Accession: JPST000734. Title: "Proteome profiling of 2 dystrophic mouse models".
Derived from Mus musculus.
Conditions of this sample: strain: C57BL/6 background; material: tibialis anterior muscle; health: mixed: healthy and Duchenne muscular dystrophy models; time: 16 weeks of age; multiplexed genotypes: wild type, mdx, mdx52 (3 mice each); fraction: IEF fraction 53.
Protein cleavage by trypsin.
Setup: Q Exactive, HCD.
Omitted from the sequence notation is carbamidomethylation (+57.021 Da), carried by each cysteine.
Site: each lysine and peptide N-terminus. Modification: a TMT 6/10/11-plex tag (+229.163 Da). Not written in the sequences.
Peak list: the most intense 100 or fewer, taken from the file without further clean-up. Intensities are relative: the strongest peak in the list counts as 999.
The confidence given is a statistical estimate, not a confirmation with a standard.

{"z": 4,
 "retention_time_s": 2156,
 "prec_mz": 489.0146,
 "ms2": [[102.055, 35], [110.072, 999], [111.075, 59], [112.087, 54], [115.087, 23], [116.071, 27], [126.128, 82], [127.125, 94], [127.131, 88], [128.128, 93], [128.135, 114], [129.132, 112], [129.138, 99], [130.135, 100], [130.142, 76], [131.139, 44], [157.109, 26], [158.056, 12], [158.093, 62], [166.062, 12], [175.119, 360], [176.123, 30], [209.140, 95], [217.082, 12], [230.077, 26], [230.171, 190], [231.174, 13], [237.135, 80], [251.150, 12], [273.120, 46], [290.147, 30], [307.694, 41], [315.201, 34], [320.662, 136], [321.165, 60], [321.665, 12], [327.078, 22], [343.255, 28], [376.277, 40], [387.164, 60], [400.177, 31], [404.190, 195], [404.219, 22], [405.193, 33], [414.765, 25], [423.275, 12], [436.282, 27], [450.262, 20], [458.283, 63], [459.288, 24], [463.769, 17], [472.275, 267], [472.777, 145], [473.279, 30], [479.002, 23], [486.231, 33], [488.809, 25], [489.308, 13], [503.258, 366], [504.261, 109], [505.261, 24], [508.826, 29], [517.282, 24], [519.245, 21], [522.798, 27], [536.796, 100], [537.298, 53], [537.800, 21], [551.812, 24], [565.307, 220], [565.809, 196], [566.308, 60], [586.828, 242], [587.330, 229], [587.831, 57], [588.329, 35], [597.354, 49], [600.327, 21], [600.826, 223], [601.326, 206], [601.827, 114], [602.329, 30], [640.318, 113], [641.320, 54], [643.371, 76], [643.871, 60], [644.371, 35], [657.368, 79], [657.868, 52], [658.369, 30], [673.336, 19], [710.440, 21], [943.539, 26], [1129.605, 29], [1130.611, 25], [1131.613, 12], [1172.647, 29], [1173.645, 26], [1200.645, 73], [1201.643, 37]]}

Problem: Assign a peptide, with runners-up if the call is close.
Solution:
1) IDRLTDEGAIHVNDR | 99%

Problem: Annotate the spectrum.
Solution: {"110.072": "imm(H)", "503.258": "y4", "175.119": "y1", "472.275": "b6^2", "600.826": "b9^2", "565.307": "b8^2", "601.326": "b9^2 iso1", "565.809": "b8^2 iso1", "404.190": "y3", "230.171": "intact tag", "472.777": "b6^2 iso1", "320.662": "y5^2", "128.135": "reporter", "601.827": "b9^2 iso2", "640.318": "y5", "129.132": "reporter", "504.261": "y4 iso1", "536.796": "b7^2", "130.135": "reporter", "129.138": "reporter", "209.140": "int. HV-CO", "127.125": "reporter", "128.128": "reporter", "127.131": "reporter", "126.128": "reporter", "237.135": "int. HV", "657.368": "b10^2", "130.142": "reporter", "1200.645": "b9", "458.283": "b2", "158.093": "y1-NH3", "566.308": "b8^2 iso2", "321.165": "y5^2 iso1", "387.164": "y3-NH3", "111.075": "imm(H) iso1", "112.087": "imm(R-NH3)", "641.320": "y5 iso1", "537.298": "b7^2 iso1", "657.868": "b10^2 iso1", "597.354": "b3-NH3", "273.120": "y2-NH3", "131.139": "reporter", "307.694": "b3^2", "1201.643": "b9 iso1", "102.055": "imm(E)", "405.193": "y3 iso1", "486.231": "y4-NH3", "658.369": "b10^2 iso2", "473.279": "b6^2 iso2", "290.147": "y2", "602.329": "b9^2 iso3", "176.123": "y1 iso1", "1129.605": "b8", "1172.647": "a9", "343.255": "b1", "157.109": "y1-H2O", "230.077": "int. ND", "943.539": "b6", "1173.645": "a9 iso1", "1130.611": "b8 iso1", "414.765": "b5^2", "505.261": "y4 iso2", "459.288": "b2 iso1", "710.440": "b4-NH3", "537.800": "b7^2 iso2", "231.174": "intact tag iso1", "1131.613": "b8 iso2", "217.082": "int. TD", "251.150": "int. IH", "321.665": "y5^2 iso2"}

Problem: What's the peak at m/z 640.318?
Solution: m/z 640.318 = y5; the last 5 residues (HVNDR), charge 1+.

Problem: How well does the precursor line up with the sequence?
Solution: Using the theoretical m/z of 489.0142, one obtains an error of +0.7 ppm.

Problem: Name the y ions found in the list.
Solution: y1, y2, y3, y4 and y5.